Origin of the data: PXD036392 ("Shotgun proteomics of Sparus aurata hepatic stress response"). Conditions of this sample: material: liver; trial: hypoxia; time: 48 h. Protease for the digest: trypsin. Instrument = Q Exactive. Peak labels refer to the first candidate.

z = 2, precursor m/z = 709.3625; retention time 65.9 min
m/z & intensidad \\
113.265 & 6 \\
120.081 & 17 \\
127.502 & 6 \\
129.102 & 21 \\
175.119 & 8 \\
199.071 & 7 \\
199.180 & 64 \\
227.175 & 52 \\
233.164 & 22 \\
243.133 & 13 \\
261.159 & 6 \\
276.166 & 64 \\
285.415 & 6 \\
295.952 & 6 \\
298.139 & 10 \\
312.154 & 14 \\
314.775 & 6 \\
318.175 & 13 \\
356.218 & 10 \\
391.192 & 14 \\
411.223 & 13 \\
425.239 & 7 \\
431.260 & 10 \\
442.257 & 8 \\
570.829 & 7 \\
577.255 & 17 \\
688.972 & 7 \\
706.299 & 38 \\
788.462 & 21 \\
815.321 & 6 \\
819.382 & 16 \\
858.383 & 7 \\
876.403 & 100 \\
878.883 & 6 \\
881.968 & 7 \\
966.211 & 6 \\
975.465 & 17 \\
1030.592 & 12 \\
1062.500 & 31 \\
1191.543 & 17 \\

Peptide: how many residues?
Its length is 13 residues.

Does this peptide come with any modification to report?
No, none to report.

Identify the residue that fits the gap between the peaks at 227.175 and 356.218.
A residue mass of 129.043, that of glutamate (E), matches the observed gap of 129.043.

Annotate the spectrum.
175.119: y1+, 199.180: a2+, 227.175: b2+, 243.133: int. LE, 276.166: y2+, 356.218: b3+, 391.192: y3+, 425.239: b4-H2O+, 577.255: y5+, 706.299: y6+, 819.382: y7+, 876.403: y8+, 975.465: y9+, 1062.500: y10+, 1191.543: y11+

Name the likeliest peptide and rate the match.
ILESVGIEADDTR
How sure: firm

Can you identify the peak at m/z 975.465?
Peak at m/z 975.465, assigned y9+: the last 9 residues (VGIEADDTR), charge 1+.